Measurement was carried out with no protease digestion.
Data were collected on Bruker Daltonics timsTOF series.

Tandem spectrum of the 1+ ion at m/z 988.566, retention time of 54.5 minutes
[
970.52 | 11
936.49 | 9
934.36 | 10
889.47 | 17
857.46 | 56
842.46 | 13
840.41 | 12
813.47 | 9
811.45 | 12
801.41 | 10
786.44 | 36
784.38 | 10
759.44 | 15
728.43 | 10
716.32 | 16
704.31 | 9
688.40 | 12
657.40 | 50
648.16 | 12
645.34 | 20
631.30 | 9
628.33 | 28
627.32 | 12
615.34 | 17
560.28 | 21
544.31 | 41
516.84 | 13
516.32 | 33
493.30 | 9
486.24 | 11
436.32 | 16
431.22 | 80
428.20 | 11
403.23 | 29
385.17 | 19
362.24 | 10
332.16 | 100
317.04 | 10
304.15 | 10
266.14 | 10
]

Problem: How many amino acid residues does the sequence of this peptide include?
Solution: Its length is 9 residues.

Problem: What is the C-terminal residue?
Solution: L/I = leucine or isoleucine.

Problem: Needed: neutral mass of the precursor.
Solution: The expression (m/z − 1.00728) × 1 evaluates to 987.559 Da.

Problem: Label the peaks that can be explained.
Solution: [(728.43, "y7"), (332.16, "b3 +PYA"), (431.22, "b4 +V"), (544.31, "b5 +L"), (657.40, "b6 +L"), (786.44, "b7 +E"), (857.46, "b8 +A"), (304.15, "a3"), (403.23, "a4"), (516.32, "a5")]

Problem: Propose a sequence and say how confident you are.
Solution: PYAVLLEAL
Estimated confidence: 99%
Lower-ranked matches: none